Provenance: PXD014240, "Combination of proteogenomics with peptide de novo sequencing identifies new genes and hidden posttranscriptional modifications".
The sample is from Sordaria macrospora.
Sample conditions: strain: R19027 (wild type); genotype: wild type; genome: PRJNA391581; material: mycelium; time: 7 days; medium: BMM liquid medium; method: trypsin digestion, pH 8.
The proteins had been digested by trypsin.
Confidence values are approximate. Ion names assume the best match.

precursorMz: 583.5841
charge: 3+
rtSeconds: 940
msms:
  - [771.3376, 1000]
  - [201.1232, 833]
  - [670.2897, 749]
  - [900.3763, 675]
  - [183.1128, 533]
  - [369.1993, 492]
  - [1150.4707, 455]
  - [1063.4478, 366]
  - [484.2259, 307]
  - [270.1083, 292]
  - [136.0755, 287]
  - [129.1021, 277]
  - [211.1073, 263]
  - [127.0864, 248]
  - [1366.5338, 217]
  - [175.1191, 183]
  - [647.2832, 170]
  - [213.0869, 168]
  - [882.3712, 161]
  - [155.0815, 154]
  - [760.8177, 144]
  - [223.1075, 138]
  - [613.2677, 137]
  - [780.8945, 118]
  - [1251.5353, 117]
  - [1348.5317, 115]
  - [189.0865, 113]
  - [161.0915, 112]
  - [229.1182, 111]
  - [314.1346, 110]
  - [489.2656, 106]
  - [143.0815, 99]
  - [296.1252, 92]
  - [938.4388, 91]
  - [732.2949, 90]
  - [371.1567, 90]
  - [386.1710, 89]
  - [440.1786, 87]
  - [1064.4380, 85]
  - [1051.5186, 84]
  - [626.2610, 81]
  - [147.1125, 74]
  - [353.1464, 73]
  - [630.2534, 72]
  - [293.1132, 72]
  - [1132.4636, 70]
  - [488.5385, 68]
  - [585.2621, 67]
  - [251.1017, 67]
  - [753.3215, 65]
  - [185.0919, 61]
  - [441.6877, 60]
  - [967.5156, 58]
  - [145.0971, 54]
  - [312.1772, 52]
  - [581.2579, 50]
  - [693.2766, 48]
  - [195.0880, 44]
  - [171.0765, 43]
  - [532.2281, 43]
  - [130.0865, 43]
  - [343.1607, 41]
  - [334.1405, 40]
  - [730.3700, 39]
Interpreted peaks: [(175.1191, "y1+"), (312.1772, "y2+"), (369.1993, "y3+"), (484.2259, "y4+"), (613.2677, "y5+"), (670.2897, "y6+"), (771.3376, "y7+"), (386.1710, "y7++"), (900.3763, "y8+"), (1063.4478, "y9+"), (532.2281, "y9++"), (1150.4707, "y10+"), (1251.5353, "y11+"), (626.2610, "y11++"), (1366.5338, "y12+"), (732.2949, "y13++"), (488.5385, "y13+++"), (760.8177, "y14++"), (229.1182, "b2+"), (753.3215, "y7-H2O+"), (882.3712, "y8-H2O+"), (441.6877, "y8-H2O++"), (1132.4636, "y10-H2O+"), (1348.5317, "y12-H2O+"), (211.1073, "b2-H2O+"), (581.2579, "b6-H2O+"), (201.1232, "a2+"), (127.0864, "int(GP-CO)"), (155.0815, "int(GP)"), (161.0915, "int(TS-CO)"), (171.0765, "int(TS-H2O)"), (185.0919, "int(PD-CO)"), (189.0865, "int(TS)"), (195.0880, "int(GH)"), (213.0869, "int(PD)"), (223.1075, "int(SY-CO)"), (251.1017, "int(SY)"), (270.1083, "int(GPD)"), (293.1132, "int(YE)"), (296.1252, "int(PDT-H2O)"), (314.1346, "int(PDT)"), (371.1567, "int(GPDT)"), (693.2766, "int(PDTSYE)"), (136.0755, "imm. Y")]
Best candidate: EVGPDTSYETGEN[Deamidated]GHR
Posterior probability: 0.99
Lower-ranked matches: none in contention
Modified residues: deamidation on N13
Monoisotopic mass: 1747.7285 Da
Share of listed intensity explained: 81%
Protein: Vacuolar protein sorting-associated protein 74 (SMACR_06423, A0A8S8ZB88)
Residues: 35-50
Organism: Sordaria macrospora